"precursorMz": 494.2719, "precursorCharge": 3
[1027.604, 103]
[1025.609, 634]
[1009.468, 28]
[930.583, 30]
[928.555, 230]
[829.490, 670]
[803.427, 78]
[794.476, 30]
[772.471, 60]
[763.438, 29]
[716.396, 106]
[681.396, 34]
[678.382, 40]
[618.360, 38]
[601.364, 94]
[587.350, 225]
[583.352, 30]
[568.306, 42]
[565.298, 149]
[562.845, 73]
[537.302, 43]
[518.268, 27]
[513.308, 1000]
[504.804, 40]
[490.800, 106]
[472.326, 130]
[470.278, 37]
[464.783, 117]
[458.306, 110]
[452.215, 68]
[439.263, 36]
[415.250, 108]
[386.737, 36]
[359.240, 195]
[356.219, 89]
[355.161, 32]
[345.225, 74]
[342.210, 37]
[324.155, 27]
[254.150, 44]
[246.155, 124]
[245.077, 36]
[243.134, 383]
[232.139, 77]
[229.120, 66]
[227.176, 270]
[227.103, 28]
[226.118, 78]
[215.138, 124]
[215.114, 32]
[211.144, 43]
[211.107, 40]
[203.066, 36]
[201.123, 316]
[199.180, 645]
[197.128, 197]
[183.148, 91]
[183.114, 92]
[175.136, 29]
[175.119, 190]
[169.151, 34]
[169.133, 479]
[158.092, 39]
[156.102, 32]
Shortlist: {"LPPEQLSDELLAR": "confident, 99%"}
Modified residues: none
Elemental formula: C65H109N17O22
Error: +0.4 ppm
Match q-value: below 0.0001
Species: Cupriavidus metallidurans
Order not fixed by the main ion series: L1-P2, P3-Q5
Peaks accounted for:
359.240: y3+
175.119: y1+
565.298: b5+
472.326: y4+
246.155: y2+
716.396: y6+
601.364: y5+
183.148: a2+
803.427: y7+
537.302: a5+
211.144: b2+
678.382: b6+
158.092: y1-NH3+
342.210: y3-NH3+
583.352: y5-H2O+

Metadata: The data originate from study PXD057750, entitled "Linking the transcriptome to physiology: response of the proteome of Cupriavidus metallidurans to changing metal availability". Organism: Cupriavidus metallidurans CH34. Conditions of this sample: medium: Tris-buffered mineral salt medium with sodium gluconate. Peptides were produced with trypsin as the protease. Fragmentation by HCD; spectra measured on Orbitrap Exploris 480.